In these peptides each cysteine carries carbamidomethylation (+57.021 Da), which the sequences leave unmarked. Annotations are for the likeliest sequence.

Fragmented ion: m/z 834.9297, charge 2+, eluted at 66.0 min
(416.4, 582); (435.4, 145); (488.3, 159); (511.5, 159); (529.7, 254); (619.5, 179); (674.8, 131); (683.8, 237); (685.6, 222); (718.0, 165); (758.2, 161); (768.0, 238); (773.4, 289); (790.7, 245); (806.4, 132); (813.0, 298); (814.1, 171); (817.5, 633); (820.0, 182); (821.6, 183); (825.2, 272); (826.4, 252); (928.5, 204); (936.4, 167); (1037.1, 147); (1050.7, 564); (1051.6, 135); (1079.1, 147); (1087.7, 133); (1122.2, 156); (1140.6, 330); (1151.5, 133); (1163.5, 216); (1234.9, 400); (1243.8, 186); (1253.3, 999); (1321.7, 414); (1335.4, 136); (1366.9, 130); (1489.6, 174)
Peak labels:
mz,ion
416.4,y4
1050.7,y9
1321.7,y12
1234.9,y11
1140.6,b10
773.4,y7
529.7,y5
1163.5,y10
619.5,b6
936.4,y8
718.0,y13++
511.5,y5-H2O
488.3,b5-H2O
435.4,b4
1051.6,y9 isotope
Interpretation: YAISALNYEDLPTAK
Estimated confidence: very high, 99%
Modifications: none
Elemental formula: C76H117N17O25
Theoretical neutral mass: 1667.8407 Da
Share of listed intensity explained: 41%
Backbone bonds with an ion: 9 of 14
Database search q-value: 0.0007
Neutral mass: 1667.845 Da

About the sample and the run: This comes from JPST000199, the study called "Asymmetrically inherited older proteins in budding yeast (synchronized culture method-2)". The analysed material came from Saccharomyces cerevisiae. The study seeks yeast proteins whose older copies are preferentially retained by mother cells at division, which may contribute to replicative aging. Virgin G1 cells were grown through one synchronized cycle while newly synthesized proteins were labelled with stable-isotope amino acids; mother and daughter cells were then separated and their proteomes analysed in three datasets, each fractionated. Sample conditions: run type: fraction series; material: daughter cells; time: one synchronized cell cycle from virgin G1 cells; fraction: 4. The protein sample was treated with trypsin for digestion. MS used: LTQ Orbitrap. Fragment masses are of low resolution, good to about 0.5 m/z.